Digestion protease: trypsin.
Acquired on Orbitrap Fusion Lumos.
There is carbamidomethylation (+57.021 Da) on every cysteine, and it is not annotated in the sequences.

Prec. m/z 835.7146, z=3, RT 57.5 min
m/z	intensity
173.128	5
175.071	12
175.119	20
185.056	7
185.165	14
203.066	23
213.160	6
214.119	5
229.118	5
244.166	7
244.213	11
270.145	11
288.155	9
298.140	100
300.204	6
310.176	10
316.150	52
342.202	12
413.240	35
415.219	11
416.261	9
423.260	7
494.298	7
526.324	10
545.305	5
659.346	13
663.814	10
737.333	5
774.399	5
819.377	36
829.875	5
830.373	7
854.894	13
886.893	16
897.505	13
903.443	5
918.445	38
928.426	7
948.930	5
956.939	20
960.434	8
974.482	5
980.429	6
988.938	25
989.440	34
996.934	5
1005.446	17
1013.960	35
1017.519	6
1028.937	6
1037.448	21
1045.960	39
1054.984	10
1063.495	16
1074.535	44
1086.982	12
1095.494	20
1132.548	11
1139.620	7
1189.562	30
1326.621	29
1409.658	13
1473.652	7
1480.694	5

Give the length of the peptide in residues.
22 residues in total.

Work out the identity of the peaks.
175.07: a2
175.12: y1
185.06: b2-H2O
185.17: int. IV-CO
203.07: b2
213.16: int. IV
214.12: int. VN
288.16: a3
298.14: b3-H2O
316.15: b3
415.22: b4
416.26: y3
545.31: y4
659.35: y5
663.81: y11++
737.33: y12++
819.38: y6
829.88: y14++
830.37: b8-NH3
854.89: y15-CH4SO++
886.89: y15++
918.45: y7
928.43: y16-CH4SO++
956.94: y17-CH4SO++
960.43: y16++
980.43: y17-NH3++
988.94: y17++
989.44: y17++ iso1
1013.96: y18-CH4SO++
1017.52: y8
1037.45: y18-NH3++
1045.96: y18++
1063.50: y19-CH4SO++
1074.54: y9
1086.98: y19-NH3++
1095.49: y19++
1189.56: y10
1326.62: y11
1409.66: y12-CH4SO
1473.65: y12
1480.69: y13-CH4SO

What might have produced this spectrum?
1. DSIVNGFNNAM[+15.9949]HDGVVCNEQIR - high

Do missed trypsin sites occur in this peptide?
No missed sites.

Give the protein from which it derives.
Elongation factor 2 (EHI_166810, B1N306), residues 660 to 681; number of other genes with the same peptide: 2.

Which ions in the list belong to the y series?
y1, y3, y4, y5, y6, y7, y8, y9, y10, y11, y12, y14, y15, y16, y17, y18 and y19.

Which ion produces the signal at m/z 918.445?
It is y7 at m/z 918.445: the last 7 residues (VCNEQIR), charge 1+.